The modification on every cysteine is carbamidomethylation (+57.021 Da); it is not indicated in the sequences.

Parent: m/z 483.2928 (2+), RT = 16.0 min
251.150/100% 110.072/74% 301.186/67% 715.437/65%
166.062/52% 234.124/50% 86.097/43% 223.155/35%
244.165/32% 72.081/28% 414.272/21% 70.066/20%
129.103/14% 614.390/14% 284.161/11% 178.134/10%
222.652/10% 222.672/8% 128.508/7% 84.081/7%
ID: LHTTVIGPK (99%)
Chemical formula: C44H76N12O12
Calculated monoisotopic mass: 964.5706 Da
Intensity explained: 80%
Cleavages seen: 5 of 8
Protein: GTP pyrophosphokinase (relA, O54408)
Organism: Bacillus subtilis
Neutral mass: 964.571 Da
Cleavage: one end was not made by the enzyme
Matched peaks:
  70.07 Imm-P
  72.08 Imm-V
  84.08 Imm-K-17
  86.10 Imm-L/I
  110.07 Imm-H
  129.10 y1-18
  223.16 a2
  244.17 y2
  251.15 b2
  284.16 y3-17
  301.19 y3
  414.27 y4
  614.39 y6
  715.44 y7

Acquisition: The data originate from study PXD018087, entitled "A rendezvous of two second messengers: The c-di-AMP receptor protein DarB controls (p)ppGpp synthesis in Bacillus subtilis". The origin of the sample is Bacillus subtilis subsp. subtilis str. 168. Experimental condition: strain: 168; material: affinity pull-down eluate; extract: SDS-PAGE gel band, in-gel trypsin digest. enzyme=trypsin. Fragmentation = HCD.